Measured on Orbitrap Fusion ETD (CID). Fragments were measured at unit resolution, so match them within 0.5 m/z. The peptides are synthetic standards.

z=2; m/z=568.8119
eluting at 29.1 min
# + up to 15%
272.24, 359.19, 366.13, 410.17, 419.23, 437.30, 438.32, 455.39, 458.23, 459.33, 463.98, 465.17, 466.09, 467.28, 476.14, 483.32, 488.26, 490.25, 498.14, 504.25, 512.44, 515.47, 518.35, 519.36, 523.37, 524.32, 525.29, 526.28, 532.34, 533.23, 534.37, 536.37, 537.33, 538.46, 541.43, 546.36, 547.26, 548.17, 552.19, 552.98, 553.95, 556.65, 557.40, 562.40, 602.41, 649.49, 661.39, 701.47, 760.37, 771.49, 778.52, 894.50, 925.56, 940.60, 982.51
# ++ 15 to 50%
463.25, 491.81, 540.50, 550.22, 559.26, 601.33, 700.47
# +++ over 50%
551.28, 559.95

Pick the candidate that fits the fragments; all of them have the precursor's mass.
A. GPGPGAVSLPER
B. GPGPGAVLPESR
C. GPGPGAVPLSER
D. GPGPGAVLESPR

Result: D, GPGPGAVLESPR.

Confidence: 99%
Ion assignments: y2 at 272.24; y3 at 359.19; y4 at 488.26; y5 at 601.33; y6 at 700.47; y7 at 771.49; y9 at 925.56; y9++ at 463.25; y10 at 982.51; y10++ at 491.81; y11++ at 540.50; b5 at 366.13; b6 at 437.30; b7 at 536.37; b8 at 649.49; b9 at 778.52; b6-H2O at 419.23; b7-H2O at 518.35; b9-H2O at 760.37; parent-H2O++ at 559.95; y5 isotope at 602.41; y6 isotope at 701.47